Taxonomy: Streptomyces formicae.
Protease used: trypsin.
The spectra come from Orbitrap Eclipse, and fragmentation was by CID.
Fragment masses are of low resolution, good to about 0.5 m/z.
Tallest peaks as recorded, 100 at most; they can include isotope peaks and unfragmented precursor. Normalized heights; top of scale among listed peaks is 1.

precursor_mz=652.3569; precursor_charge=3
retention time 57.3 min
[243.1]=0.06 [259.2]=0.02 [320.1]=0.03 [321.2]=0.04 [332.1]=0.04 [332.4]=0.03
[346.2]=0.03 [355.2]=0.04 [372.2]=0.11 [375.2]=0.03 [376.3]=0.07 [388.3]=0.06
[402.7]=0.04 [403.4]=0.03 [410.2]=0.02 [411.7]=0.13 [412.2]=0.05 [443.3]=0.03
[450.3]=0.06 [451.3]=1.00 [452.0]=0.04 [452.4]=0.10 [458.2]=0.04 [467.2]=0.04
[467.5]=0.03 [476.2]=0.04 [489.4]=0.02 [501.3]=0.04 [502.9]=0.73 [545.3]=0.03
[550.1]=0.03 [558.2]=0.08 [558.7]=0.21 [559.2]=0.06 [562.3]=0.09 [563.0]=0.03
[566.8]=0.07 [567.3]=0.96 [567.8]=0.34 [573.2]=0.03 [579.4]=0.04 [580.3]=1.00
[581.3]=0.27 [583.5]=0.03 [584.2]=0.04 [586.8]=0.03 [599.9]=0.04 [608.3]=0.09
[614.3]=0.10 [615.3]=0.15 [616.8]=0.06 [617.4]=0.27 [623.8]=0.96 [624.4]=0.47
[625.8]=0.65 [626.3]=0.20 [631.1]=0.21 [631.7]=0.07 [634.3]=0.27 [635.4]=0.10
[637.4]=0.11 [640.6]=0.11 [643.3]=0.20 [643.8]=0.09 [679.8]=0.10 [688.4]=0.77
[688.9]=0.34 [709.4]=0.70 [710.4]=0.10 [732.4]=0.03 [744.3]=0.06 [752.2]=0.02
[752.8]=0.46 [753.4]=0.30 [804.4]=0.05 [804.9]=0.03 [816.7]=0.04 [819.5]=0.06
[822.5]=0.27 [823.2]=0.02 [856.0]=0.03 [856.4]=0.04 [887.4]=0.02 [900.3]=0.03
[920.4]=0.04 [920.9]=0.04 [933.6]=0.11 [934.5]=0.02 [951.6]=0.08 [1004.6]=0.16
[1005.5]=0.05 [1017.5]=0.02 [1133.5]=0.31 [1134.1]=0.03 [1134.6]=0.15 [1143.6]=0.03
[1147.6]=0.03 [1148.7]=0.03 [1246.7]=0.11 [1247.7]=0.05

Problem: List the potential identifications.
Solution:
- (tmtpro)-ALQDSNAELEEK(tmtpro) (confidence 0.99)

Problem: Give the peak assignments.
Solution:
451.3  y1
580.3  y2
709.4  y3
822.5  y4
411.7  y4²⁺
951.6  y5
376.3  b1
489.4  b2
617.4  b3
732.4  b4
819.5  b5
1004.6  b7
502.9  b7²⁺
1133.5  b8
567.3  b8²⁺
1246.7  b9
623.8  b9²⁺
688.4  b10²⁺
752.8  b11²⁺
562.3  y2-H2O
558.2  b8-H2O²⁺
933.6  b6 or y5-H2O
581.3  y2 13C
710.4  y3 13C
1247.7  b9 13C

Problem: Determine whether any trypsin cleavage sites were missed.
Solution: The peptide contains none.

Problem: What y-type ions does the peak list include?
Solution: y1, y2, y3, y4 and y5.